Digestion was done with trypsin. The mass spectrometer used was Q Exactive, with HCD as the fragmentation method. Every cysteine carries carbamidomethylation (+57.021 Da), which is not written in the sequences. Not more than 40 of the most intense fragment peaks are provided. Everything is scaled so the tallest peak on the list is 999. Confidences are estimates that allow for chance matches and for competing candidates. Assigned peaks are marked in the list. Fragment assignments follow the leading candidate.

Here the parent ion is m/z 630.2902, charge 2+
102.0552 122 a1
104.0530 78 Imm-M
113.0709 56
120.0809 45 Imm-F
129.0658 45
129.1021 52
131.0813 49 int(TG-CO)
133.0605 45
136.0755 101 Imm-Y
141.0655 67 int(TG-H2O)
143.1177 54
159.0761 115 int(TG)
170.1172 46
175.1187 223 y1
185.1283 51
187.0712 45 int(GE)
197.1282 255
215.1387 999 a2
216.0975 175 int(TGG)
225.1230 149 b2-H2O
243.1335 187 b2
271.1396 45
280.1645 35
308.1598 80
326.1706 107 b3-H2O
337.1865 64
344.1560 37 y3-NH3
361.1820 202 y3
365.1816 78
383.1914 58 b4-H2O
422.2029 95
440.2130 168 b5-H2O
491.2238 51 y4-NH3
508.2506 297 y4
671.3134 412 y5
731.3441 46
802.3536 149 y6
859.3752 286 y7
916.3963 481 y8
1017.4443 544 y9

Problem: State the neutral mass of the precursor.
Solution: 1258.566 Da, from (m/z − 1.00728) × 2.

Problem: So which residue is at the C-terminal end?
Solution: Arginine (R).

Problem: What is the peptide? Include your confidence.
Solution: ELTGGMYFGER
Chance of being right: 99%
Other candidates: n/a

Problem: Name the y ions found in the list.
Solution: y1, y3, y4, y5, y6, y7, y8 and y9.

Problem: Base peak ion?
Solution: The peak at m/z 215.1387 is assigned to a2, which represents the first 2 residues (EL), charge 1+, minus CO.

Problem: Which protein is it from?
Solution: 3-isopropylmalate dehydrogenase (leuB, A3DHI2, Acetivibrio thermocellus), residues 137 to 147.

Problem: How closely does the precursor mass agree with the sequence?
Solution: Error +0.5 ppm vs. calculated m/z 630.2899.